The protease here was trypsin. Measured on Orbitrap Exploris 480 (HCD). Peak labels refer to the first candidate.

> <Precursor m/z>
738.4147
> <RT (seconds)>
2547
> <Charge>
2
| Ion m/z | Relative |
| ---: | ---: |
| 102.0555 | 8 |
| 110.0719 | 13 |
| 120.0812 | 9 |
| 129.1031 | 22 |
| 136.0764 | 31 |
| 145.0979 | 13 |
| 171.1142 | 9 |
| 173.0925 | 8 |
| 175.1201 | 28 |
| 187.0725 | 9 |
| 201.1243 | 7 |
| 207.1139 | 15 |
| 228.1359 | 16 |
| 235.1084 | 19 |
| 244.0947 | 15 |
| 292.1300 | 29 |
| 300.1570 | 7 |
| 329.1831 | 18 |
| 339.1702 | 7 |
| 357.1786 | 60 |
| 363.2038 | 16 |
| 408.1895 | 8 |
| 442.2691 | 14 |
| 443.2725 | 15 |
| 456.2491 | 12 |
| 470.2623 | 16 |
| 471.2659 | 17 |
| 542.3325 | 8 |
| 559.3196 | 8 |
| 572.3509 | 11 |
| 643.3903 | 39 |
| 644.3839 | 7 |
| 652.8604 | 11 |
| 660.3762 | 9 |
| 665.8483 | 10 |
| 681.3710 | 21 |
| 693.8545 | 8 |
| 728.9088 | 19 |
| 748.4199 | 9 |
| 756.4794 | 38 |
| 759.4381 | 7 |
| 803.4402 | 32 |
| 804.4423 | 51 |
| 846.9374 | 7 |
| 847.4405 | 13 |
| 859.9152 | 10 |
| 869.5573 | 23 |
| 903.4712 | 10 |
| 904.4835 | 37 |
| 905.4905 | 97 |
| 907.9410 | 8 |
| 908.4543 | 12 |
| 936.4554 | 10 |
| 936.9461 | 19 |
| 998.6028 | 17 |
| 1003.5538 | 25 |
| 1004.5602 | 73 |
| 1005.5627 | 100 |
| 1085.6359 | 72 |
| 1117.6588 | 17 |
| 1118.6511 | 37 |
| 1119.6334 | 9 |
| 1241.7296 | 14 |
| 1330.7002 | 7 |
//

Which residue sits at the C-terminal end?
Arginine, R.

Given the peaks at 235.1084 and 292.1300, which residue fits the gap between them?
The observed gap, 57.0216, agrees with the residue mass of glycine (G), 57.0215.

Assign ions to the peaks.
175.1201 y1 +R | 572.3509 y5 | 643.3903 y6 +A | 756.4794 y7 +L | 869.5573 y8 +L | 998.6028 y9 +E | 1085.6359 y10 +S | 1241.7296 y12 +GV | 235.1084 b2 +YA | 292.1300 b3 +G | 904.4835 b9 | 207.1139 a2 | 228.1359 int. AGV | 102.0555 immonium E | 136.0764 immonium Y

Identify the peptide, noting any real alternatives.
YAGVSELLANALVR
Reliability: 99%
Other contenders: n/a

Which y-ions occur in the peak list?
y1, y5, y6, y7, y8, y9, y10 and y12.

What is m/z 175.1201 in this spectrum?
Assignment for m/z 175.1201: y1, i.e. the last residue (R), charge 1+.

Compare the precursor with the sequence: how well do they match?
Taking 738.4145 as the calculated m/z, the error equals +0.3 ppm.